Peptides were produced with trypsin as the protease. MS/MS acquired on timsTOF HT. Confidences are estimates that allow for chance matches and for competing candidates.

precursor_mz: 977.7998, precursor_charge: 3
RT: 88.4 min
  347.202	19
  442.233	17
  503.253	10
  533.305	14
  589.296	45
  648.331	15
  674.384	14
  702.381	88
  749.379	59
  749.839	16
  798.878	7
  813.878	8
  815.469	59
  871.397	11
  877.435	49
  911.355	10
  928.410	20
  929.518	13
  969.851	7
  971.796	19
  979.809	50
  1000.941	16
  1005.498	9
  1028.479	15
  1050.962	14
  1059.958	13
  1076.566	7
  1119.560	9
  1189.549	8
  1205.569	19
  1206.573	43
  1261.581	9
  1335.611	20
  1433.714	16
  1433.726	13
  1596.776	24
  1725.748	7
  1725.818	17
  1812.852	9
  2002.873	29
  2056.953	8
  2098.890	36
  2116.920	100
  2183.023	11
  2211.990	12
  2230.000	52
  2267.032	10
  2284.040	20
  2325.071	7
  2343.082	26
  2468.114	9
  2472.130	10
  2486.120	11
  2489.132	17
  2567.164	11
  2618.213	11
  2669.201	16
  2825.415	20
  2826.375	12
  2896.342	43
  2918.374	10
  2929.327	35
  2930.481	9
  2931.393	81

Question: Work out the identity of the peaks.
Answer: [(347.202, "y3"), (533.305, "y5"), (648.331, "y6"), (749.379, "y7"), (877.435, "y8"), (1005.498, "y9"), (503.253, "y9^2"), (1119.560, "y10"), (1206.573, "y11"), (1335.611, "y12"), (749.839, "y13^2"), (813.878, "y14^2"), (928.410, "y16^2"), (2002.873, "y17"), (2116.920, "y18"), (2230.000, "y19"), (2343.082, "y20"), (2618.213, "y23"), (442.233, "b5"), (589.296, "b6"), (702.381, "b7"), (815.469, "b8"), (929.518, "b9"), (1076.566, "b10"), (1433.714, "b13"), (1596.776, "b14"), (1725.818, "b15"), (1812.852, "b16"), (2183.023, "b19"), (2284.040, "b20"), (2486.120, "b22"), (1189.549, "y11-NH3"), (2098.890, "y18-H2O"), (2211.990, "y19-H2O"), (2325.071, "y20-H2O"), (2472.130, "y21-H2O"), (2267.032, "b20-NH3"), (2468.114, "b22-H2O"), (2567.164, "b23-H2O"), (2669.201, "b24-NH3"), (674.384, "a7"), (971.796, "precursor-H2O^3"), (2931.393, "precursor")]

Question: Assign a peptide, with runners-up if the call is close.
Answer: AELGAFLINFDNQYESNQQTDSVTAR [high, 99%]